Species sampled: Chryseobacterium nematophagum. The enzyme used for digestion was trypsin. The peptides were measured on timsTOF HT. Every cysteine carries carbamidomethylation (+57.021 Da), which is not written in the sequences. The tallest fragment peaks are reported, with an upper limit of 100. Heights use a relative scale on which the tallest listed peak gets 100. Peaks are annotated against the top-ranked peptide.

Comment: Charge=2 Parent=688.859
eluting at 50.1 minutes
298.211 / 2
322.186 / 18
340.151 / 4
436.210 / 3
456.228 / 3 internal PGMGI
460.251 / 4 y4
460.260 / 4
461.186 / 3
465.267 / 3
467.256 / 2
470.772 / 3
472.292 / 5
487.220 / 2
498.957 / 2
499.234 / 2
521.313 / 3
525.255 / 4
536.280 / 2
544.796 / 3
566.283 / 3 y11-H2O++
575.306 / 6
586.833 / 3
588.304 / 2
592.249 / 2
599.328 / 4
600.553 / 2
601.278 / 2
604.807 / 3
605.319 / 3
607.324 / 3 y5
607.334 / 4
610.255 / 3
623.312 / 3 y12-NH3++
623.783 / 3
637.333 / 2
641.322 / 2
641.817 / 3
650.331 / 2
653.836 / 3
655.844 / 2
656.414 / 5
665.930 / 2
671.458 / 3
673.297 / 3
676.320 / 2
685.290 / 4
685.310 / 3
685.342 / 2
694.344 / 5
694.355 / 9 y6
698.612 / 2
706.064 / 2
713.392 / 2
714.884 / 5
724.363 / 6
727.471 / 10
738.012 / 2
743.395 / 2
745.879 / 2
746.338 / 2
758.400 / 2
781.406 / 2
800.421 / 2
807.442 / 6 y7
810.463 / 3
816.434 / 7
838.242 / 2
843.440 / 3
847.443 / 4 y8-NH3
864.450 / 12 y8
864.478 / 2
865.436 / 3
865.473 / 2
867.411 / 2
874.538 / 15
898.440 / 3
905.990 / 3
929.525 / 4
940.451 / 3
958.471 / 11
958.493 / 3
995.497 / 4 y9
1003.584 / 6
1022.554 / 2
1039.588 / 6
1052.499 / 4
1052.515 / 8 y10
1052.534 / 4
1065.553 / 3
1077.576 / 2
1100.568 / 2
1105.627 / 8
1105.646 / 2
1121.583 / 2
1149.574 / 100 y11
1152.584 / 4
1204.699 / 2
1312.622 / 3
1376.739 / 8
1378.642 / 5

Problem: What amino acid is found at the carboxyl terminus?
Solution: Arginine (R).

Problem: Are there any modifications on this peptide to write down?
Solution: No, none.

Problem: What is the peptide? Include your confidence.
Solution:
#1 NIPGMGISFGLDR (0.99)

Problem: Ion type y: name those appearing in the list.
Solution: y4, y5, y6, y7, y8, y9, y10 and y11.

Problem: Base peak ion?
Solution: The peak at m/z 1149.574 comes from y11, that is, the last 11 residues (PGMGISFGLDR), charge 1+.

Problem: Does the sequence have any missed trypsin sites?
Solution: No missed sites.

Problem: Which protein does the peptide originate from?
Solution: Histidine--tRNA ligase (hisS, A0A3M7TGE1), residues 332 to 344.